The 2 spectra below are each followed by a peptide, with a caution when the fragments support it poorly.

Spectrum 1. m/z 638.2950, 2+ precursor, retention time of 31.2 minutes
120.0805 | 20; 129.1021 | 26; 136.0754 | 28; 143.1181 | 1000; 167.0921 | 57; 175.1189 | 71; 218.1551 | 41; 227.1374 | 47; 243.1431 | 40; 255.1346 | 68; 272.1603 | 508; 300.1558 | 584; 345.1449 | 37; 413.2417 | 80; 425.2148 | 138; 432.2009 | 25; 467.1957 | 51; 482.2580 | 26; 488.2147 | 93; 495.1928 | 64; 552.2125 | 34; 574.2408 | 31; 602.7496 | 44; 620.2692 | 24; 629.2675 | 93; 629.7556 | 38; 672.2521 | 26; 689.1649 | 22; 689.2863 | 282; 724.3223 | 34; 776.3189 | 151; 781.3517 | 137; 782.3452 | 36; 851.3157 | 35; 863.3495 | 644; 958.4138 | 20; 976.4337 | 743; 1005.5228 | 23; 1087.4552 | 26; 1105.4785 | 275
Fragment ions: 175.1189: y1 +R, 432.2009: y3 +C(+57.02)P, 689.2863: y5 +PC(+57.02), 345.1449: y5^2, 776.3189: y6 +S, 863.3495: y7 +S, 976.4337: y8 +I, 1105.4785: y9 +E, 300.1558: b2 +(+57.02)-IE, 413.2417: b3 +I, 482.2580: b4-H2O, 143.1181: a1, 272.1603: a2
Likeliest peptide: (+57.02)-IEISSPC(+57.02)C(+57.02)PR (confidence 0.75)

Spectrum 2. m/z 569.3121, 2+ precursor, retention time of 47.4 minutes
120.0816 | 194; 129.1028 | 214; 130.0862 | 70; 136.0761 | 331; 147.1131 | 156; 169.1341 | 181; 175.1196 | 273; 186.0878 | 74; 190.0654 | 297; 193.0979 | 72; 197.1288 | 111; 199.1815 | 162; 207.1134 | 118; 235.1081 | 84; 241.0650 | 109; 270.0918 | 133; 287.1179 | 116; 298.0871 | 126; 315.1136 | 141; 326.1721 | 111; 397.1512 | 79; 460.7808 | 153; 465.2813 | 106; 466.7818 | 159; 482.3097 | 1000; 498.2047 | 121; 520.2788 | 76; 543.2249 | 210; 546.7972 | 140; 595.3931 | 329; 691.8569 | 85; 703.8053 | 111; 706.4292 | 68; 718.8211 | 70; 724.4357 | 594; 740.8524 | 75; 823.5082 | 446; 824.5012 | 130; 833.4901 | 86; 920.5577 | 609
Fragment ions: 175.1196: y1 +R, 482.3097: y4 +PPI, 595.3931: y5 +I, 724.4357: y6 +E, 823.5082: y7 +V, 920.5577: y8 +P, 460.7808: y8^2, 315.1136: b2 +(+57.02)-C(+57.02)P, 543.2249: b4 +VE, 465.2813: y4-NH3, 706.4292: y6-H2O, 190.0654: a1, 287.1179: a2, 169.1341: internal PV-CO, 197.1288: internal PV, 326.1721: internal PVE
Likeliest peptide: (+57.02)-C(+57.02)PVEIPPIR (confidence 0.90)

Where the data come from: The sample was sourced from Homo sapiens. The digestion used trypsin. MS instrument: Q Exactive | fragmentation: HCD.